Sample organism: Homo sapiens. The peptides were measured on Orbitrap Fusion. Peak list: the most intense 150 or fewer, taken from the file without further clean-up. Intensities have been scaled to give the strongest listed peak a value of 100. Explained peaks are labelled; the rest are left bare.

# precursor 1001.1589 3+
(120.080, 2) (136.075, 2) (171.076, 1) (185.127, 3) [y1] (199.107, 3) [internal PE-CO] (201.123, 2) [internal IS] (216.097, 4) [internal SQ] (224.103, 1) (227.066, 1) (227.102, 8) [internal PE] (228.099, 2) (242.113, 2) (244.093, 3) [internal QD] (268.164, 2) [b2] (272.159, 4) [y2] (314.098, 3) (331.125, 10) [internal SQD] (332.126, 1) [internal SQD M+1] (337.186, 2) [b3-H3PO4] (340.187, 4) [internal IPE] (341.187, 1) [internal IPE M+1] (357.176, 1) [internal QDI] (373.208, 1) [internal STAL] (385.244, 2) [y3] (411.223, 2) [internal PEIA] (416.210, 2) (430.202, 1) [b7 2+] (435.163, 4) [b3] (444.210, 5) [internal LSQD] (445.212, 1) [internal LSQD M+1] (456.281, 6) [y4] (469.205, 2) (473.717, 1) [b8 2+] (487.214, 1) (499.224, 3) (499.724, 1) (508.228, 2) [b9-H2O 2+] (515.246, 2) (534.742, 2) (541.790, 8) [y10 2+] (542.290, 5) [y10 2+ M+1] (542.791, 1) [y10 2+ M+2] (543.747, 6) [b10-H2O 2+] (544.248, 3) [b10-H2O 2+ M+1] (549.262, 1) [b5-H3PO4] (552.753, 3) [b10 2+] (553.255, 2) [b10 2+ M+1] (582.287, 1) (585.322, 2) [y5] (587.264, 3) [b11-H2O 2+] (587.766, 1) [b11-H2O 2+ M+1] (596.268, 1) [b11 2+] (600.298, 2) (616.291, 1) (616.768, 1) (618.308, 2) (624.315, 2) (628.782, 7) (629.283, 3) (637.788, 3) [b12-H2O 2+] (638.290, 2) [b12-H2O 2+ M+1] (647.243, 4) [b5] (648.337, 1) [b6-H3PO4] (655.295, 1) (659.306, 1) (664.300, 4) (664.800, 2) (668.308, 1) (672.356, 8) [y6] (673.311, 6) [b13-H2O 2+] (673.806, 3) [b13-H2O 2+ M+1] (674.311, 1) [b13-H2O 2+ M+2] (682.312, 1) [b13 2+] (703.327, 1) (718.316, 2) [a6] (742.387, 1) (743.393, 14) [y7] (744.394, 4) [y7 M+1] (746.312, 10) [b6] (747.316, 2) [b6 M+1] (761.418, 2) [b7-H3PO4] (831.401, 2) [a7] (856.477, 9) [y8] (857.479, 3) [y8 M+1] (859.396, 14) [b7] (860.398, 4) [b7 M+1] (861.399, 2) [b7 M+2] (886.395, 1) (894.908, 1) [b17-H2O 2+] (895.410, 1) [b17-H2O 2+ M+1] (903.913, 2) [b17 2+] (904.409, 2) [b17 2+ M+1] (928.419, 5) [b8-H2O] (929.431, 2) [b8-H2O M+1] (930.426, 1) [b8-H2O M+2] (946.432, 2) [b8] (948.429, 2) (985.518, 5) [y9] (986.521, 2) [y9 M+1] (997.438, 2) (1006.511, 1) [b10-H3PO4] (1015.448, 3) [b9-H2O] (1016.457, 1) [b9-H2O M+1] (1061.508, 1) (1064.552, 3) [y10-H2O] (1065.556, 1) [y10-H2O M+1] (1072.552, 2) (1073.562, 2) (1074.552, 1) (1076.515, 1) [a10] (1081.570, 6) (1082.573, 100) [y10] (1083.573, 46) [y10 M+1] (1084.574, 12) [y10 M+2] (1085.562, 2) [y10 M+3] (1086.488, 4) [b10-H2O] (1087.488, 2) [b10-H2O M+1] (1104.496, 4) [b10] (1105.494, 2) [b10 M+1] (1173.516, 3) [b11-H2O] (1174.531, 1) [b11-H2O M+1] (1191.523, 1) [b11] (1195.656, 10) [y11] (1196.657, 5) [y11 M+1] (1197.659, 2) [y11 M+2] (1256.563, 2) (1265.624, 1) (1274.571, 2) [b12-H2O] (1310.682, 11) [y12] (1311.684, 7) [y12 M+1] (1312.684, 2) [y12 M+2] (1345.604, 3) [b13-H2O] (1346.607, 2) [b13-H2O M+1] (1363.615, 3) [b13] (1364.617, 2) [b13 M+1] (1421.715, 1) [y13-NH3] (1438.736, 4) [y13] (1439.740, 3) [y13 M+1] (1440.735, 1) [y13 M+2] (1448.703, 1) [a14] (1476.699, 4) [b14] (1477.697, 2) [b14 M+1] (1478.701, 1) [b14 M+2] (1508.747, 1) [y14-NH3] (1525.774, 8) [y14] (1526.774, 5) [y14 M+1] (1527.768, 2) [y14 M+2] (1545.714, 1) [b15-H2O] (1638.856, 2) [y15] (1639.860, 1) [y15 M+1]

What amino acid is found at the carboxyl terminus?
R, that is, arginine.

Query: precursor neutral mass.
3000.455 Da, obtained as 3 × (m/z − 1.00728).

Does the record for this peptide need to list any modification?
Yes. Modification entry: a heavy SILAC label on R2, phosphorylation on S3 and a heavy SILAC label on R28.

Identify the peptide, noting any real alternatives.
TR[+10.0083]S[+79.9663]PDVISSASTALSQDIPEIASEALSR[+10.0083]
Match probability: 99%